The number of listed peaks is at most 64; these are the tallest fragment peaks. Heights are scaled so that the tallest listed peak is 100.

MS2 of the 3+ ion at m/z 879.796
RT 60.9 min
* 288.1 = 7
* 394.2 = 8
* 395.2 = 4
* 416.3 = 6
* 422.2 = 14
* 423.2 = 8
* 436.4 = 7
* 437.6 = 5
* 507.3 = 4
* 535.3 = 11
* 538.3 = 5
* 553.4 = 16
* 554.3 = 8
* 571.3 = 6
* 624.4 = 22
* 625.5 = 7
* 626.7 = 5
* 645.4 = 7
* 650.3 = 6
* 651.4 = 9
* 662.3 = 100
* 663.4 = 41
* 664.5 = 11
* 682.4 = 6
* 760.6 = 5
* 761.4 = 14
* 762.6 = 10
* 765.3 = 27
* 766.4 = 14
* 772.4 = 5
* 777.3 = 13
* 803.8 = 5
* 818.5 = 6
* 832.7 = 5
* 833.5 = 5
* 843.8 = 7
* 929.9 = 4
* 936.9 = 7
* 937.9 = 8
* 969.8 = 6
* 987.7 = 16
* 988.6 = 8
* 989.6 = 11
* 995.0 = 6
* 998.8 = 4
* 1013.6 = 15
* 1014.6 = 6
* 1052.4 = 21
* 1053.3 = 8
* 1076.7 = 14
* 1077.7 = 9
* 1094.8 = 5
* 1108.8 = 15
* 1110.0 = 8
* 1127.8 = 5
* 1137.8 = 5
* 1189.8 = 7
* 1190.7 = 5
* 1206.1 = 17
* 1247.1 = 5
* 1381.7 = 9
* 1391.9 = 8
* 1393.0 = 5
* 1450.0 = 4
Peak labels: y2 = 288.1, y3 = 416.3, y4 = 553.4, y5 = 624.4, y6 = 761.4, y8 = 989.6, y9 = 1076.7, y10 = 1189.8, y12 = 1391.9, y19^2 = 1052.4, y20^2 = 1108.8, b4 = 422.2, b5 = 535.3, b6 = 650.3, b7 = 765.3, b15-H2O^2 = 772.4, a4 = 394.2, a5 = 507.3, y5 isotope = 625.5, b7 isotope = 766.4, y9 isotope = 1077.7, y10 isotope = 1190.7, y12 isotope = 1393.0
ID: [+57.0215]-AVGHLDDLPGTLSDLSDLHAHKLR
Conf.: low
Other contenders: AVGH[+57.0215]LDDLPGTLSDLSDLHAHKLR, very low
The fragments leave the site open.
Neutral mass: 2636.366 Da

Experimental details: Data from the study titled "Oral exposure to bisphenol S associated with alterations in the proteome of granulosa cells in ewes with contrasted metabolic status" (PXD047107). The sample is from Ovis aries. Recorded for this sample: strain: Ile-de-France; material: granulosa cells from preovulatory follicles; fraction: gel band 4. Digested with trypsin. Spectra from LTQ Orbitrap Velos. Fragment tolerance: 0.5 m/z.